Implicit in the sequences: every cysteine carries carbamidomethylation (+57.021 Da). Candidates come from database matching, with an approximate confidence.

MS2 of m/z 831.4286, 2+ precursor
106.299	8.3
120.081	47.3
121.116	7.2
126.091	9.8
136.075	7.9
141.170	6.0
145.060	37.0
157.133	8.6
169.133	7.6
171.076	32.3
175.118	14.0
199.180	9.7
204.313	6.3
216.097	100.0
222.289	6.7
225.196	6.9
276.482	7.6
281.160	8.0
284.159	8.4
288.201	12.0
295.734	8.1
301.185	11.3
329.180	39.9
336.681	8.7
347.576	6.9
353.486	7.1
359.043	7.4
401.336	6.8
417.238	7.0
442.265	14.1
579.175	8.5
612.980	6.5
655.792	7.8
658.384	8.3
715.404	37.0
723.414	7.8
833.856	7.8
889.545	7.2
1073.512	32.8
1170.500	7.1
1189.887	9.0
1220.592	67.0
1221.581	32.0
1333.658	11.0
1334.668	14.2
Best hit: SGALIFNEDGGAELLR [0.99]
Precursor mass error: +0.4 ppm
Cleavages seen: 9 of 15
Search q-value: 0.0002
From protein: Beta'-coat protein (Bma-copb-2, A0A0H5SR49)
Residues: 846-861
Ions assigned: 120.081 (F immonium), 145.060 (b2+), 175.118 (y1+), 216.097 (b3+), 288.201 (y2+), 301.185 (a4+), 329.180 (b4+), 442.265 (b5+), 658.384 (y6+), 715.404 (y7+), 1073.512 (y10+), 1220.592 (y11+), 1333.658 (y12+), 1334.668 (y12+ iso1)

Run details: The sample was taken from Brugia malayi. The sample: material: whole worms; time: adult female; treatment: PNGase F deglycosylation in 18O water; extract: total tryptic peptides (no enrichment). Digestion protease: trypsin. Data were collected with HCD fragmentation on Q Exactive.